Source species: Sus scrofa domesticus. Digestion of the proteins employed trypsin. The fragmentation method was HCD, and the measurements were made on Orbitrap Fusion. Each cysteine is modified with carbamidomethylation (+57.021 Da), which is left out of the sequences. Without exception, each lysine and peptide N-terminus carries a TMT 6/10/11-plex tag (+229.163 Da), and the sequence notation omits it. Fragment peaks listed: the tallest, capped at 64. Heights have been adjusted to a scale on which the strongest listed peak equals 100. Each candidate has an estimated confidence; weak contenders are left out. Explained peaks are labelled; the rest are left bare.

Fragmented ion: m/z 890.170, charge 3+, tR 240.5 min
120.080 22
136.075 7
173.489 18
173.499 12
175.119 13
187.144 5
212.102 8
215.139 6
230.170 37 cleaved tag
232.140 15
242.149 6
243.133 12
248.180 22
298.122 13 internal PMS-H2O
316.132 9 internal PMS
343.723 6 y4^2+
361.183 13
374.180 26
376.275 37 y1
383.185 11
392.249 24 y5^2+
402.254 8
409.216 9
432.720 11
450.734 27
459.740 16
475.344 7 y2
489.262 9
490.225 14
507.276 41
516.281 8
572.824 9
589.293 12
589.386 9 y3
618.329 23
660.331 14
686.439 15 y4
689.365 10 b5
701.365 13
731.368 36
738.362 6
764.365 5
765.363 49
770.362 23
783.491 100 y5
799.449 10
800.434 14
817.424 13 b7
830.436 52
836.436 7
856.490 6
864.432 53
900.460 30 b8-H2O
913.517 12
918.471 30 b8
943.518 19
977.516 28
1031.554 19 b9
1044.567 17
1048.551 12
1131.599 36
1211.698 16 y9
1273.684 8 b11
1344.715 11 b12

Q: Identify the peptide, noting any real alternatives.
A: {"GTEATGATILEAIPMSIPPNVK": "98%"}
Looks chimeric with: TASEM[Oxidation]VLADDNFSTIVAAVEEGR [z=3] - 175.119 [y1], 232.140 [y2], 361.183 [y3], 402.254 [b2], 490.225 [y4], 589.293 [y5], 618.329 [b4], 660.331 [y6], 731.368 [y7], 765.363 [b5], 830.436 [y8], 864.432 [b6], 943.518 [y9], 977.516 [b7], 1044.567 [y10], 1048.551 [b8], 1131.599 [y11]